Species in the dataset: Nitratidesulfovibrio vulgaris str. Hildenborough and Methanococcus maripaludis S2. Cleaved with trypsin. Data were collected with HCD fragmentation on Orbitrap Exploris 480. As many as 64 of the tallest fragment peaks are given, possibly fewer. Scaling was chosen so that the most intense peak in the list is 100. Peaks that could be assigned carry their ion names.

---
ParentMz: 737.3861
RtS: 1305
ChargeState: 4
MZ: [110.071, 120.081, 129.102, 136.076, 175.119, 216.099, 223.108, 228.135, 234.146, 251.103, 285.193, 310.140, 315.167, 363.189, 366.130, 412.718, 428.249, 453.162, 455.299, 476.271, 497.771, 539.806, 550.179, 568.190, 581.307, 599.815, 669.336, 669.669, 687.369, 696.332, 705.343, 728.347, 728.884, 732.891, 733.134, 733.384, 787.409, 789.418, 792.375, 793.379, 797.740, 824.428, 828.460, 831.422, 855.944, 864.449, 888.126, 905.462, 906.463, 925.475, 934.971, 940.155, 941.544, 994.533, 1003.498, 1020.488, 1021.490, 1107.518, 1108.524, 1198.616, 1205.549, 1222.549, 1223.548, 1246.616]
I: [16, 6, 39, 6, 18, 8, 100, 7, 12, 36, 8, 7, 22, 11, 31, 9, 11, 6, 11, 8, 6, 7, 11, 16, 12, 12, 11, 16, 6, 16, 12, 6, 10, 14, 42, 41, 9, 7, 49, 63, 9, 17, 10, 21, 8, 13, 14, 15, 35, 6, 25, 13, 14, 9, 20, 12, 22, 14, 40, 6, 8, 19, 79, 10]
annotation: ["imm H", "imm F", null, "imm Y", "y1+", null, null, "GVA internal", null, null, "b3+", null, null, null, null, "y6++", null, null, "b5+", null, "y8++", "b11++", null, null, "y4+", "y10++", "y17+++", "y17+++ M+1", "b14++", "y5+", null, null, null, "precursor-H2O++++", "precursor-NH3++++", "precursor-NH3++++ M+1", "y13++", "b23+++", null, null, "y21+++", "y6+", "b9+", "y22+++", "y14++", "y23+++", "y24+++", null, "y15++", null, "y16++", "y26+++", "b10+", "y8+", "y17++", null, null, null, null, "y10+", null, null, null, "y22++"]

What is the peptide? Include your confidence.
KGVAVTSANIHGTHFVEGFGIKDYKDR (0.99)
Probable second peptide in the scan: SYDSDISNDIESK, 2+, precursor 736.82. Ions: y2+ 234.146, b2+ 251.103, y3+ 363.189, b3+ 366.130, b4+ 453.162, y4+ 476.271, b5+ 568.190, y6+ 705.343, y7+ 792.375, y8+ 905.462, y9+ 1020.488, y10+ 1107.518, y11+ 1222.549